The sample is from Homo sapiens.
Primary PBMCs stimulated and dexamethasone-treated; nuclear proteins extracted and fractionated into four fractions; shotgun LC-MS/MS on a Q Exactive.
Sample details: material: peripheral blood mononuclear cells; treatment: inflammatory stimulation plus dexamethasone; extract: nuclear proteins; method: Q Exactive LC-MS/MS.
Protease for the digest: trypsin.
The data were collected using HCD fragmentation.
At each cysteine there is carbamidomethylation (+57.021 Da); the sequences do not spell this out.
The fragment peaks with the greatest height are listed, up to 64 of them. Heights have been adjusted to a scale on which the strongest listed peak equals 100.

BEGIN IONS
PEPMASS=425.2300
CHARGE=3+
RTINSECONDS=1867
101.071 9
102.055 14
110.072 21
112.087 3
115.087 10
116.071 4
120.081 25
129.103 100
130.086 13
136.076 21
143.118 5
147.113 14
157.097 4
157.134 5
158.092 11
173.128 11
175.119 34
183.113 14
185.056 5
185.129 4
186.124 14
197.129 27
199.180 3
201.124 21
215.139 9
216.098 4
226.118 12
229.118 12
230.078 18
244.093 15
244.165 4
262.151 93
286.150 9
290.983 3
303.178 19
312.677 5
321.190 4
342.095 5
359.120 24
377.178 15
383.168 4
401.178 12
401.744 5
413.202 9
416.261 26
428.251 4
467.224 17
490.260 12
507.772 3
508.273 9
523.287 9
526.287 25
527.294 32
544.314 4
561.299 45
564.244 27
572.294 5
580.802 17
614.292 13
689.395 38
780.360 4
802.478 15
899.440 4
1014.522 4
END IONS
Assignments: immonium E = 102.055; immonium R-NH3 = 112.087; y_1-NH3 = 158.092; y_1 = 175.119; a_2 = 201.124; b_2 = 229.118; y_2 = 262.151; DNE internal = 359.120; y_3 = 377.178; y_7++ = 401.744; KALD internal = 428.251; y_4 = 490.260; y_9++ = 523.287; y_5 = 561.299; y_10++ = 580.802; y_6 = 689.395; y_7 = 802.478
Peptide: LDNEIKALDSR 99%
Mods: none | Calculated monoisotopic mass: 1272.6674 Da | Bond coverage: 9 of 10 | Taxon: Homo sapiens | Precursor neutral mass: 1272.668 Da